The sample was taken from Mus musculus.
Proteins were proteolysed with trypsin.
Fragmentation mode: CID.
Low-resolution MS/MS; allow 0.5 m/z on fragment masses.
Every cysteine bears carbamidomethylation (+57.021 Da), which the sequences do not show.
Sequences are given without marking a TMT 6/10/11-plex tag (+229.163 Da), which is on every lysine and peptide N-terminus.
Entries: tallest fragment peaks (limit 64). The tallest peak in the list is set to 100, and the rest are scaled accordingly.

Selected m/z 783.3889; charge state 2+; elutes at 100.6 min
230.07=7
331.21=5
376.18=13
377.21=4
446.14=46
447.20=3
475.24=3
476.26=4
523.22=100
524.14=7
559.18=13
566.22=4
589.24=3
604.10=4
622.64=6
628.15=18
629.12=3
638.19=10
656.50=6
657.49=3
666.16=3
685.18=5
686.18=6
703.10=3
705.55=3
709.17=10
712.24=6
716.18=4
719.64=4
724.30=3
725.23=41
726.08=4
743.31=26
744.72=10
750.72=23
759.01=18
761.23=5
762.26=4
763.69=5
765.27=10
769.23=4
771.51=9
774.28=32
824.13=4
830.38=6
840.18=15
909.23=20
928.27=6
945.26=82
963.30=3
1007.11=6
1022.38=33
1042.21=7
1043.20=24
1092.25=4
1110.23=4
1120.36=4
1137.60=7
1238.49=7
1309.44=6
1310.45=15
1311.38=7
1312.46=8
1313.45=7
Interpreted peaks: 523.22 y2 | 945.26 b7-H3PO4 | 446.14 b2 | 1022.38 y7-H3PO4 | 774.28 parent-H2O++ | 1043.20 b7 | 909.23 y6-H3PO4 | 628.15 b4-H3PO4 | 840.18 y5 or b5-NH3 | 376.18 y1 | 559.18 b3 | 709.17 y4 | 638.19 y3 | 524.14 y2 iso1 | 928.27 b6 | 830.38 b6-H3PO4 | 331.21 b1 | 1120.36 y7 | 1092.25 b8-H3PO4 | 377.21 y1 iso1 | 629.12 b4-H3PO4 iso1 | 447.20 b2 iso1
Hits:
  TDIS[+79.9663]MADFK, 0.99
PTMs: phosphorylation on S4
Elemental formula: C60[13C]8H111N12[15N]2O23PS
Calculated monoisotopic mass: 1564.7614 Da
Precursor mass error: +1.2 ppm
Share of listed intensity explained: 59%
Source protein: Polymeric immunoglobulin receptor (Pigr, O70570)
Taxon: Mus musculus
Observed mass: 1564.763 Da
Stretches of unproven order: S4-M5